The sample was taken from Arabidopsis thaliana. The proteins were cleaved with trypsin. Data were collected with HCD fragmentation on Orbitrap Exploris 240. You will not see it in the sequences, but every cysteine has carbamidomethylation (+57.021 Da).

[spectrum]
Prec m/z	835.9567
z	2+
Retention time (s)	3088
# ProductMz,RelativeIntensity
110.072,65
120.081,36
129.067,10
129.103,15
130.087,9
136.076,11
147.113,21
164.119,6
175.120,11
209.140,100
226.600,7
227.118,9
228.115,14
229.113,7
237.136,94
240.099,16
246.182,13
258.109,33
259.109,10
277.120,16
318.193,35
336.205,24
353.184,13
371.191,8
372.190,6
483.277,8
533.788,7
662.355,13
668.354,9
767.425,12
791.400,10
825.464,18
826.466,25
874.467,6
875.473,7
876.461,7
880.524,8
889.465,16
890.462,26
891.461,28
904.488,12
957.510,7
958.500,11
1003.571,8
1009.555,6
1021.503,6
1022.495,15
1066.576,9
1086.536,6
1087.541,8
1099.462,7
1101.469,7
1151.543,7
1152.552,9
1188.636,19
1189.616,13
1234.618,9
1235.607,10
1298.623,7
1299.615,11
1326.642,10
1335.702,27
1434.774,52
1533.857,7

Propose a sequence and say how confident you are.
HVVFGQVIEGMEVVK (99%)

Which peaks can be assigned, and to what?
a2 209.140, b2 237.136, imm(H) 110.072, y13 1434.774, imm(F) 120.081, b3-H2O 318.193, y12 1335.702, b3 336.205, y1 147.113, y11 1188.636, y1-H2O 129.103, y6 662.355, y2 246.182, b7 767.425, y8 904.488, y7 791.400, b12 1326.642, y1-NH3 130.087, b10 1066.576, b6 668.354, b4 483.277, y14 1533.857, b10^2 533.788, b9 1009.555

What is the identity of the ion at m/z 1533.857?
The peak at m/z 1533.857 comes from y14, that is, the last 14 residues (VVFGQVIEGMEVVK), charge 1+.

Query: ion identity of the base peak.
m/z 209.140 corresponds to a2, i.e. the first 2 residues (HV), charge 1+, minus CO.

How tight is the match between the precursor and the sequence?
The calculated m/z comes out at 835.9504, for an error of +7.6 ppm.